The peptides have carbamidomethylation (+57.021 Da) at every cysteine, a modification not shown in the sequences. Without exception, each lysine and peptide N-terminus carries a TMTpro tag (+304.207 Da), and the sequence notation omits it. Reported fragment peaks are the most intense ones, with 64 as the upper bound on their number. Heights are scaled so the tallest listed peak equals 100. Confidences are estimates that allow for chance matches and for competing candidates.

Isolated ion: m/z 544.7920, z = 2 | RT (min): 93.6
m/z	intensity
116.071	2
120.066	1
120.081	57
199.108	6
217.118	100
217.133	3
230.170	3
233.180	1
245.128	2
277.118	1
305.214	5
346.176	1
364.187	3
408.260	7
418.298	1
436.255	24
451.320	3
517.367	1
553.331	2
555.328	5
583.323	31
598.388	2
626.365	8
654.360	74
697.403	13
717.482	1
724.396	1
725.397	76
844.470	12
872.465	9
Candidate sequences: {"MFAAFPT": "99%"}
Mass error: -0.2 ppm
Bonds covered: 6 of 6
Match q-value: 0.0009
What each peak is:
mz,ion
120.066,y1 +T
217.118,y2 +P
364.187,y3 +F
436.255,b1 +M
583.323,b2 +F
654.360,b3 +A
725.397,b4 +A
872.465,b5 +F
199.108,y2-H2O
346.176,y3-H2O
408.260,a1
555.328,a2
626.365,a3
697.403,a4
844.470,a5
217.133,int(FP-CO)
245.128,int(FP)
120.081,imm. F
305.214,cleaved tag

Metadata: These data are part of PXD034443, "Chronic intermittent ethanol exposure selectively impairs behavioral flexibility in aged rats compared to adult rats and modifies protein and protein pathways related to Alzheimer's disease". Organism(s): Rattus norvegicus. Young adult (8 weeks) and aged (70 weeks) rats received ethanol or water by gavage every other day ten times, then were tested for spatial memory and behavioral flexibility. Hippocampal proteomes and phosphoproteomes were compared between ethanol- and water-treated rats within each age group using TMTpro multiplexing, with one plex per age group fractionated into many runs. The digesting enzyme was trypsin. The spectra were recorded on Q Exactive HF.